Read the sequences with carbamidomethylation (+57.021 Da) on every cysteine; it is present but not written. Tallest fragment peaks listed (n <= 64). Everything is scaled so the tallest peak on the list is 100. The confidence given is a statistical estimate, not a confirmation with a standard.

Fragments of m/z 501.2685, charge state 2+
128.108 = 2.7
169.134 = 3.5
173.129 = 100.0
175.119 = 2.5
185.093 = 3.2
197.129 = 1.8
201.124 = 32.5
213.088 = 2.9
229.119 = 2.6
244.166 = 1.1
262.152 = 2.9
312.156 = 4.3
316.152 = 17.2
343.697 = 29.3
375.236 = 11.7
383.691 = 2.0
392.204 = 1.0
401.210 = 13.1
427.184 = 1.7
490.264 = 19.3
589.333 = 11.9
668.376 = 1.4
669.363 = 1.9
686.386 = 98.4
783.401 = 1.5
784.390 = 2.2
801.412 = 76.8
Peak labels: 173.129 (a(2)), 686.386 (y(6)), 801.412 (y(7)), 201.124 (b(2)), 343.697 (y(6)^2+), 490.264 (y(4)), 316.152 (b(3)), 401.210 (y(7)^2+), 589.333 (y(5)), 375.236 (y(3)), 312.156 (int(DPV)), 169.134 (int(PV-28)), 185.093 (int(DP-28)), 213.088 (int(DP)), 262.152 (y(2)), 229.119 (int(ID)), 175.119 (y(1)), 784.390 (y(7)-17), 669.363 (y(6)-17), 197.129 (int(PV)), 427.184 (int(DPVD)), 783.401 (y(7)-18), 668.376 (y(6)-18), 392.204 (y(7)-18^2+)
ID: SIDPVDLSR 99%
PTMs: none; Formula: C42H72N12O16; Monoisotopic mass: 1000.5189 Da; Mass error: +3.5 ppm; Share of listed intensity explained: 99%; Cleavages seen: 7 of 8; Source protein: Tubby-related protein 3 (TULP3, O75386); Residues: 252-260; Residues the ladder does not order: S1-I2

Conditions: Sample organism: Homo sapiens. Peptides were fragmented with HCD.